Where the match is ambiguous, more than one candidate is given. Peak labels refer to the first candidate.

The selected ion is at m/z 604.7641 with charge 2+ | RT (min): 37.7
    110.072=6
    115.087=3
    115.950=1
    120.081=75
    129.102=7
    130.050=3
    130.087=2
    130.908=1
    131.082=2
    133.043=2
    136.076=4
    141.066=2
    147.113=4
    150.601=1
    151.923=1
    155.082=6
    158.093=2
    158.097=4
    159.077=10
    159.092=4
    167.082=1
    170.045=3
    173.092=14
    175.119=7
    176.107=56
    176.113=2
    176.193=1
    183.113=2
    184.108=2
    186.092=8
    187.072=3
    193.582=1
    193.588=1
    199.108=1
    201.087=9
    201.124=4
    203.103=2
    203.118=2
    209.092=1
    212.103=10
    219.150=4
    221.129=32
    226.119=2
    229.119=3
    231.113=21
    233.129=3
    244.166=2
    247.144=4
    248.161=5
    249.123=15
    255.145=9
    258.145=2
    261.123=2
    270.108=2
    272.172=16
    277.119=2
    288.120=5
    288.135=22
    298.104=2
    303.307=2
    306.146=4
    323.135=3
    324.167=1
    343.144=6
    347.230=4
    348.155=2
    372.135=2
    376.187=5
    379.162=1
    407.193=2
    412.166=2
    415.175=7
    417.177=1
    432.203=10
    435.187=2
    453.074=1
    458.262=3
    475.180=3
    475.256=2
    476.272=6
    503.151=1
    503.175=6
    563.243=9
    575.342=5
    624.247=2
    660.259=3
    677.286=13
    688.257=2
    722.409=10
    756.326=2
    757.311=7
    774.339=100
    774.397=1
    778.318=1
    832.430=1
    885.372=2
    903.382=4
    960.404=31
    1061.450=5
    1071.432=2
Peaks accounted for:
  175.119 y1
  272.172 y2
  432.203 y3
  563.243 y4
  677.286 y5
  774.339 y6
  903.382 y7
  960.404 y8
  1061.450 y9
  249.123 b2
  306.146 b3
  435.187 b4
  158.093 y1-NH3
  255.145 y2-NH3
  415.175 y3-NH3
  660.259 y5-NH3
  757.311 y6-NH3
  379.162 y6-NH3++
  885.372 y7-H2O
  231.113 b2-H2O
  288.135 b3-H2O
  417.177 b4-H2O
  221.129 a2
  407.193 a4
  131.082 internal TG-CO
  141.066 internal TG-H2O
  159.077 internal TG
  184.108 internal PN-CO
  187.072 internal GE
  212.103 internal PN
  270.108 internal TGE-H2O
  288.120 internal TGE
  343.144 internal PNM
  503.175 internal PNMC(+57.02)
  120.081 imm(F)
  133.043 imm(C(cam))
Candidates:
1. FTGEPNMC(+57.02)PR - 99%
Calculated monoisotopic mass: 1207.5114 Da | Mass error: +1.8 ppm | Intensity explained: 64% | Bonds covered: 9 of 9 | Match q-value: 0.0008 | From protein: Cysteine-rich protein 2 (Crip2, Q9DCT8) | Species: Mus musculus | Observed mass: 1207.514 Da | Specificity: one end was not made by the enzyme | Residues whose order the peaks leave open: none

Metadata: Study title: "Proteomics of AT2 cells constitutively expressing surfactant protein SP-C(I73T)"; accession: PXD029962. The biological source of the sample is Mus musculus. Experimental condition: strain: C57BL/6J; material: isolated lung alveolar type 2 cells; genotype: Sftpc I73T knock-in (I73T/CreERT). Proteolytic enzyme: trypsin. Recorded with HCD fragmentation (instrument: Q Exactive HF).